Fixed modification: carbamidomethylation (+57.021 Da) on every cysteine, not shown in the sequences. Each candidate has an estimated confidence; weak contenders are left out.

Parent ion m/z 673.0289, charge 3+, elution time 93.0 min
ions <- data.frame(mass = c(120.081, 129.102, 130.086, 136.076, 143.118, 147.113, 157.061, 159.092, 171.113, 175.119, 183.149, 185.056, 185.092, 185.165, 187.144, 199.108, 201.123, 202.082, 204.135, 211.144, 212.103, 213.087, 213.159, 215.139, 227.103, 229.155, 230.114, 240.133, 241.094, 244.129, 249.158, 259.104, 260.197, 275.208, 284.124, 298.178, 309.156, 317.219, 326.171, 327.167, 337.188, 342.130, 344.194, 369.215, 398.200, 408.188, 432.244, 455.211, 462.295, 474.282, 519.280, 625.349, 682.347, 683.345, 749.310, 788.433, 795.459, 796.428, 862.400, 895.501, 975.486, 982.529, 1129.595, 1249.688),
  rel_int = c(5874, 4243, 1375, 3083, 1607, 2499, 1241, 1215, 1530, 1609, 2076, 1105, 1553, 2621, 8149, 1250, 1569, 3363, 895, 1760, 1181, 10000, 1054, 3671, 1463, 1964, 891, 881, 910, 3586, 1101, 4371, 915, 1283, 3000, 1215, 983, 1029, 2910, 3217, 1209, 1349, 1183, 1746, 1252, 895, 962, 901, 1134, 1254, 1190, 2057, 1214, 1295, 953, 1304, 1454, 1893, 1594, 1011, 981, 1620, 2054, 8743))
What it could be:
1) SNGLAPDIPEDLYMLIKK (0.90)
PTMs: none | Chemical formula: C91H149N21O28S | Calculated monoisotopic mass: 2016.0602 Da | Mass error: +2.3 ppm | Explained intensity: 31% | Bond coverage: 5 of 17 | Measured neutral mass: 2016.065 Da
Marked peaks: 129.10 (y1-H2O), 130.09 (y1-NH3), 136.08 (imm Y), 147.11 (y1), 185.06 (b2-NH3), 202.08 (b2), 241.09 (b3-H2O), 259.10 (b3), 275.21 (y2), 284.12 (internal-APD), 326.17 (internal-PDI), 342.13 (internal-PED), 455.21 (internal-DIPE), 625.35 (y10 2+), 1249.69 (y10)

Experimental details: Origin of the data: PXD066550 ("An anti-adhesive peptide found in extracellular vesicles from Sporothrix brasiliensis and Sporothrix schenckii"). The sample analysed here came from Sporothrix sp. Digestion enzyme: trypsin. Spectra were acquired by HCD fragmentation; the instrument was Orbitrap Exploris 480.